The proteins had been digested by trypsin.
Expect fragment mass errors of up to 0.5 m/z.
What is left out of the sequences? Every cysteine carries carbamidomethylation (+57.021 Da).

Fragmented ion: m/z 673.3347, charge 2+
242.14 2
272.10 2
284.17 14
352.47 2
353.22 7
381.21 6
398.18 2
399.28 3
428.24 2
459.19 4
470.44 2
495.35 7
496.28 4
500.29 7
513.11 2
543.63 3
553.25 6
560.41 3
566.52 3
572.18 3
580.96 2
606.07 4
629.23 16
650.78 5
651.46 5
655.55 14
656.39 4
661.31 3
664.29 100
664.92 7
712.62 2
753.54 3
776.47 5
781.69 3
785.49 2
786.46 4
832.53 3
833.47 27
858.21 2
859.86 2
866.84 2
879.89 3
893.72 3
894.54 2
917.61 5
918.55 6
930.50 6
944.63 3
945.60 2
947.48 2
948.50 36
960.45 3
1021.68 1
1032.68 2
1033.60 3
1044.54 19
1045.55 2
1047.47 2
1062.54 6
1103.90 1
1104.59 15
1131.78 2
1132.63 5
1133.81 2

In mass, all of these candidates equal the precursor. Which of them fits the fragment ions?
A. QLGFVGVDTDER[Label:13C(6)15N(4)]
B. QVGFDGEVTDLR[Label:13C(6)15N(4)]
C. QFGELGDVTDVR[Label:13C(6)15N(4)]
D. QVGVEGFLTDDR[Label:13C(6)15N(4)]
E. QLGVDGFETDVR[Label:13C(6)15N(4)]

Answer: E

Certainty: high, 99%
Annotated peaks: {"242.14": "b2", "284.17": "y2", "399.28": "y3", "495.35": "b5-H2O", "500.29": "y4", "629.23": "y5", "664.29": "p-H2O^2+", "776.47": "y6", "833.47": "y7", "947.48": "b9", "948.50": "y8", "1044.54": "b10-H2O", "1047.47": "y9", "1062.54": "b10", "1104.59": "y10"}